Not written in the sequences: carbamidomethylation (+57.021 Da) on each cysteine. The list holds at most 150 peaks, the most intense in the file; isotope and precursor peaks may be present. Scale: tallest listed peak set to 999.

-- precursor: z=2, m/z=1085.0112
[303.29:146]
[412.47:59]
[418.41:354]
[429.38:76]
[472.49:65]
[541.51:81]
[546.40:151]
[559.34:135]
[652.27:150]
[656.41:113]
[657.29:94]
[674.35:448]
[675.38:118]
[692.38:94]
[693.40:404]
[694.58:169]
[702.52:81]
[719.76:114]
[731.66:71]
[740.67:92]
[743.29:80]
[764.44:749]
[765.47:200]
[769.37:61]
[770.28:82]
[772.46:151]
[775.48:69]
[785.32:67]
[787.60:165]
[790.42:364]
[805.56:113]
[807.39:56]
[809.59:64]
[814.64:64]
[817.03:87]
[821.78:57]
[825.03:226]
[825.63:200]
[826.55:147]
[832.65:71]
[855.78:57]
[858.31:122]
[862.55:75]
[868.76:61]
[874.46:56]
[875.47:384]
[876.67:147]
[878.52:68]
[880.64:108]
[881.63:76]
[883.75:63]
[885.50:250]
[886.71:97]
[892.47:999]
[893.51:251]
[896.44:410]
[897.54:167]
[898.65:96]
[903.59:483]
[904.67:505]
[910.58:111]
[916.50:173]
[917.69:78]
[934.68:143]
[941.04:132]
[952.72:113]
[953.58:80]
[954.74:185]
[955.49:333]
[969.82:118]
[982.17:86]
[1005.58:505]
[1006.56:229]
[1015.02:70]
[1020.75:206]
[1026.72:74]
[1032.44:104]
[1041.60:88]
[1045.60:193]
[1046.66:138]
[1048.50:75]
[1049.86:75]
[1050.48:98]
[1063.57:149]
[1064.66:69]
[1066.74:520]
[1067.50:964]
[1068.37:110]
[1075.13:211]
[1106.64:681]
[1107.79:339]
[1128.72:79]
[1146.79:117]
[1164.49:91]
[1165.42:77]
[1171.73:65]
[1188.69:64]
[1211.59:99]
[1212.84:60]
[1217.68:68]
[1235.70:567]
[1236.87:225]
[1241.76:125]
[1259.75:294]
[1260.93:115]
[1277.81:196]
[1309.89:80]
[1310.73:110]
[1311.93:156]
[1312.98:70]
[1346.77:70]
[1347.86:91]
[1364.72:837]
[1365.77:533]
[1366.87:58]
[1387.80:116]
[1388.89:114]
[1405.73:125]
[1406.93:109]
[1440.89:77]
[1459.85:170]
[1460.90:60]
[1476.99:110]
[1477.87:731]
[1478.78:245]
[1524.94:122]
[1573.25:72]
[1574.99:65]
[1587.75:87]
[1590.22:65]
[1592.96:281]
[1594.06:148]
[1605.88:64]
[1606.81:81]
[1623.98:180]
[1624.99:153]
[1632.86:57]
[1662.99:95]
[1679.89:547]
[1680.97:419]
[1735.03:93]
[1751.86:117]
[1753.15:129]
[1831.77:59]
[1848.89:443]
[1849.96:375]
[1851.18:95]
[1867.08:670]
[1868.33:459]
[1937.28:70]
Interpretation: EMTKSDIEETIQAFQN(+0.98)GAR
Assignment confidence: 0.98
Molecular formula: C90H145N25O35S; Theoretical neutral mass: 2168.0056 Da; Error: +1.1 ppm; Backbone bonds with an ion: 15 of 18; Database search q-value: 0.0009; Protein match: NADPH dehydrogenase (namA, A0A7V9Z3K7); Taxon: Thermaerobacillus caldiproteolyticus; Observed mass: 2168.008 Da; Order not fixed by the main ion series: M2-T3, G17-R19
Marked peaks: 303.29 -> y3, 418.41 -> y4, 546.40 -> y5, 693.40 -> y6, 764.44 -> y7, 892.47 -> y8, 1005.58 -> y9, 1106.64 -> y10, 1235.70 -> y11, 1364.72 -> y12, 1477.87 -> y13, 1592.96 -> y14, 1679.89 -> y15, 904.67 -> y16^2, 1020.75 -> y18^2, 692.38 -> b6, 805.56 -> b7, 1063.57 -> b9, 1164.49 -> b10, 1277.81 -> b11, 1405.73 -> b12, 1623.98 -> b14, 1751.86 -> b15, 874.46 -> y8-H2O, 875.47 -> y8-NH3, 1217.68 -> y11-H2O, 1346.77 -> y12-H2O, 559.34 -> b5-H2O, 674.35 -> b6-H2O, 916.50 -> b8-H2O, 1045.60 -> b9-H2O, 1259.75 -> b11-H2O, 1387.80 -> b12-H2O, 1605.88 -> b14-H2O, 1606.81 -> b14-NH3, 1848.89 -> b16-H2O, 694.58 -> y6 M+1, 765.47 -> y7 M+1, 893.51 -> y8 M+1, 917.69 -> b8-H2O M+1, 1006.56 -> y9 M+1, 1046.66 -> b9-H2O M+1, 1064.66 -> b9 M+1, 1107.79 -> y10 M+1, 1165.42 -> b10 M+1, 1236.87 -> y11 M+1, 1260.93 -> b11-H2O M+1, 1365.77 -> y12 M+1, 1388.89 -> b12-H2O M+1, 1478.78 -> y13 M+1, 1594.06 -> y14 M+1, 1624.99 -> b14 M+1, 1680.97 -> y15 M+1, 1849.96 -> b16-H2O M+1

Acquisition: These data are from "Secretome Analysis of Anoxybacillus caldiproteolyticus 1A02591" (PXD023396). Sample from Thermaerobacillus caldiproteolyticus. Secreted proteases of a thermophilic deep-sea hydrothermal vent bacterium were surveyed to understand its role in organic nitrogen degradation. The strain was grown in casein medium and the culture supernatant proteome was analysed in a single run. Conditions of this sample: strain: 1A02591; material: culture supernatant (secretome); medium: casein medium (0.3% casein, 0.2% yeast extract, artificial seawater, pH 7.5); time: 12 h growth at 55°C; extract: TCA/acetone precipitated proteins, trypsin digest; genome: JAEILW000000000. For digestion, trypsin was used. Recorded with CID fragmentation (instrument: LTQ Orbitrap Elite). Fragment masses are of low resolution, good to about 0.5 m/z.